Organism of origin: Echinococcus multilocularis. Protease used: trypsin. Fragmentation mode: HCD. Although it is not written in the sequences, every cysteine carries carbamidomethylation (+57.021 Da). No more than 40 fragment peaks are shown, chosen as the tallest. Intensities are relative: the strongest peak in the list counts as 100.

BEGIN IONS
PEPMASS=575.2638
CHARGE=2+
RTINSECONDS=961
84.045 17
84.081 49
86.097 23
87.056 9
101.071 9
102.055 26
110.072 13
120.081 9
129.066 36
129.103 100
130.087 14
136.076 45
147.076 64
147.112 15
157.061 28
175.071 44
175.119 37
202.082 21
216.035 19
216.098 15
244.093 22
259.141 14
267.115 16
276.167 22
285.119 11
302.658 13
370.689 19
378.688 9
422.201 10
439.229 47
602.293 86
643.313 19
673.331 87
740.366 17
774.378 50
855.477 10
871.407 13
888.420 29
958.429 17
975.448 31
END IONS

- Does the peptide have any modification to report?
  No, none.

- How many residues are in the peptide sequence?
  10 amino acid residues.

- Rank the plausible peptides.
  SSSNTAYYTR, 99%

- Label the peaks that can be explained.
  y5+ = 673.331; y4+ = 602.293; a2+ = 147.076; y6+ = 774.378; y3+ = 439.229; immonium Y = 136.076; b2+ = 175.071; y1+ = 175.119; y8+ = 975.448; y7+ = 888.420; b2-H2O+ = 157.061; y2+ = 276.167; b3-H2O+ = 244.093; internal-SN = 202.082; y8-NH3+ = 958.429; internal-NT = 216.098; y2-NH3+ = 259.141; y3-NH3+ = 422.201; immonium N = 87.056; y6-H2O++ = 378.688

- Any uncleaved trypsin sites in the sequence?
  No missed cleavages.

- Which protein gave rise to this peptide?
  Pyruvate dehydrogenase E1 component subunit alpha (A0A068Y8I5), residues 229 to 238.